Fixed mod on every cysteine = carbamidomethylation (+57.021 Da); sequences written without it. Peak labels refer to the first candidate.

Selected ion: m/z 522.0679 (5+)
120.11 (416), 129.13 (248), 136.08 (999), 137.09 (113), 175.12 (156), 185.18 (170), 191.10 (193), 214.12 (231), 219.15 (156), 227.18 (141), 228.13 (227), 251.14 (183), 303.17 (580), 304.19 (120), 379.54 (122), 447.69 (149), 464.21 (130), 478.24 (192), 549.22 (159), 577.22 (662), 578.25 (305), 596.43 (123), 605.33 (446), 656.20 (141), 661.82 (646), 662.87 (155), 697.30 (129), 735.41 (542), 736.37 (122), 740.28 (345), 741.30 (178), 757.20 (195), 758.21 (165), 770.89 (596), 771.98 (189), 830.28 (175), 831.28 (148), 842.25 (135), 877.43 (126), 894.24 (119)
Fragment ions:
immonium Y: 136.08
b5: 577.22
y11²⁺: 661.82
y13²⁺: 770.89
y2: 303.17
y12²⁺: 735.41
y10²⁺: 605.33
immonium F: 120.11
b6: 740.28
b5 13C: 578.25
y6 or b14²⁺: 757.20
b4: 478.24
b2: 251.14
b6 13C: 741.30
y1: 175.12
y7²⁺: 447.69
y5: 656.20
y16²⁺: 877.43
y7: 894.24
Plausible peptides:
  IHLNVYLGGVAFLDEAHTTHDQR - 0.99
Modifications: none | Elemental formula: C116H176N34O35 | Calculated mass: 2605.3037 Da | Explained intensity: 68% | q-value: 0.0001 | From protein: Exosome complex component RRP45 (Rrp45, Q8T4A9) | Position in protein: 82-104 | Organism: Drosophila melanogaster | Neutral mass: 2605.303 Da | Residues whose order the peaks leave open: I1-H2, L3-N4, G8-V10, D14-A16, H17-T18, T19-D21

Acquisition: The study covers Drosophila melanogaster and Homo sapiens. Sample details: strain: S2. enzyme=trypsin. The instrument in this experiment was Orbitrap Fusion. Expect fragment mass errors of up to 0.5 m/z.